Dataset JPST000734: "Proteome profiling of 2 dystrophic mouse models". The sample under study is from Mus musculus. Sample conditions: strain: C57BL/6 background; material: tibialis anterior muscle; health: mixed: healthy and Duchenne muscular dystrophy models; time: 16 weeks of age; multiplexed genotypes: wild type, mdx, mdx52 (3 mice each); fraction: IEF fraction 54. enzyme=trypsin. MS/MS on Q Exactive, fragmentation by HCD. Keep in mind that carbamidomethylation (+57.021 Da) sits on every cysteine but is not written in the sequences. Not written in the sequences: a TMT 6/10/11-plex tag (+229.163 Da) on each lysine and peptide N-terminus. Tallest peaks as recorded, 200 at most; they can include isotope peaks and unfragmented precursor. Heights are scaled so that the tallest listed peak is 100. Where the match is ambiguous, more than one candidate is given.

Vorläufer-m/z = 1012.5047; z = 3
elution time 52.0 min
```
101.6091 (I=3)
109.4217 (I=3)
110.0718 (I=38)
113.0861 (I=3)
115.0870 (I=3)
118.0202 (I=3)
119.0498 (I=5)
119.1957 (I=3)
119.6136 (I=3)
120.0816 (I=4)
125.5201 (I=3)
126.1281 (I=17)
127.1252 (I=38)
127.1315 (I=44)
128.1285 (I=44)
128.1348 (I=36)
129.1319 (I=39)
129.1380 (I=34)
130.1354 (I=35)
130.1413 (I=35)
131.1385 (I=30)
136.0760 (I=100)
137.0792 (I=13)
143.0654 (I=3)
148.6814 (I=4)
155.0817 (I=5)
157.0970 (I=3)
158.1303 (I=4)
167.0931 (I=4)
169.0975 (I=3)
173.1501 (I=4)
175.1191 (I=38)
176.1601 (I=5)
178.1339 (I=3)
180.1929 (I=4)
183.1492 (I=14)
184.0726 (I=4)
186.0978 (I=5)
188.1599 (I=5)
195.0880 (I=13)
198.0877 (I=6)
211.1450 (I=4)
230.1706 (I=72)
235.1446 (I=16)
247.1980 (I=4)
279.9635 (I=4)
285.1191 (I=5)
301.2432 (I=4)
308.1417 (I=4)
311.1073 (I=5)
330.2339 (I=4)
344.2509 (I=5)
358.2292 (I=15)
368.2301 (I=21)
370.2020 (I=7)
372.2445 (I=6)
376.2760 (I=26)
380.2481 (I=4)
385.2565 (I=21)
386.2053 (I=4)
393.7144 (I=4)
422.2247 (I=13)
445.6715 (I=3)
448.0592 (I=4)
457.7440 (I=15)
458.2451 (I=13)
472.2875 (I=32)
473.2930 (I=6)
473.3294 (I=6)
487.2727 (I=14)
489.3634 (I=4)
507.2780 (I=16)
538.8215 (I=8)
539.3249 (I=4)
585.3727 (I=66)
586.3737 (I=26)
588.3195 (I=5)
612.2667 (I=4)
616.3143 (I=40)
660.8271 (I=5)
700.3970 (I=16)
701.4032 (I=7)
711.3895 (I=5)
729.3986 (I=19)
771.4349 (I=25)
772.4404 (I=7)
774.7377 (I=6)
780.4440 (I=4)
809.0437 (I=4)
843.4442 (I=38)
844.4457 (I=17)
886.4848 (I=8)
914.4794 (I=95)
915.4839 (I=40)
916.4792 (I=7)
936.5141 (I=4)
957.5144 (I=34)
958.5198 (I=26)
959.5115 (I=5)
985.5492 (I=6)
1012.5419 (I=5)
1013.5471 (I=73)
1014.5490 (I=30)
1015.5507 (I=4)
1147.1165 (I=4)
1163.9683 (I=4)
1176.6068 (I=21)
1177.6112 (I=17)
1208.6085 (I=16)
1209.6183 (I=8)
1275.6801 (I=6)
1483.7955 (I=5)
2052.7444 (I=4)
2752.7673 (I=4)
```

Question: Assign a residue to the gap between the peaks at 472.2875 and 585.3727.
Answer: With a residue mass of 113.0841, leucine or isoleucine (L/I) matches the gap of 113.0852.

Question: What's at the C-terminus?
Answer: It is arginine (R).

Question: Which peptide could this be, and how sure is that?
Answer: QEELGGAVYVYM[Oxidation]NQGGHWADISPLR
ID confidence: 99%

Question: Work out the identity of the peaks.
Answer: 110.0718: H immonium, 126.1281: reporter, 127.1252: reporter, 127.1315: reporter, 128.1285: reporter, 128.1348: reporter, 129.1319: reporter, 129.1380: reporter, 130.1354: reporter, 130.1413: reporter, 131.1385: reporter, 136.0760: Y immonium, 137.0792: Y immonium iso1, 167.0931: internal GH-CO, 175.1191: y1, 183.1492: internal PL-CO, 195.0880: internal GH, 211.1450: internal PL, 230.1706: whole tag, 311.1073: internal YM[Oxidation], 330.2339: a1, 358.2292: b1, 368.2301: y3-NH3, 385.2565: y3, 472.2875: y4, 473.2930: y4 iso1, 487.2727: b2, 585.3727: y5, 586.3737: y5 iso1, 588.3195: a3, 616.3143: b3, 700.3970: y6, 701.4032: a4, 711.3895: b4-H2O, 729.3986: b4, 771.4349: y7, 772.4404: y7 iso1, 843.4442: b6, 844.4457: b6 iso1, 886.4848: a7, 914.4794: b7, 915.4839: b7 iso1, 916.4792: b7 iso2, 957.5144: y8, 958.5198: y8 iso1, 1176.6068: b9, 1177.6112: b9 iso1, 1208.6085: y11, 1209.6183: y11 iso1, 1275.6801: b10

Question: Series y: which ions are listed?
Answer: y1, y3, y4, y5, y6, y7, y8 and y11.

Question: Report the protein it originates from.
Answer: Integrin alpha-7 (Itga7, Q61738), residues 392 to 416.

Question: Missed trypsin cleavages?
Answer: Missed sites: 0.

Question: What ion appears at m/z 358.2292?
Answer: It is b1 at m/z 358.2292: the first residue (Q), charge 1+.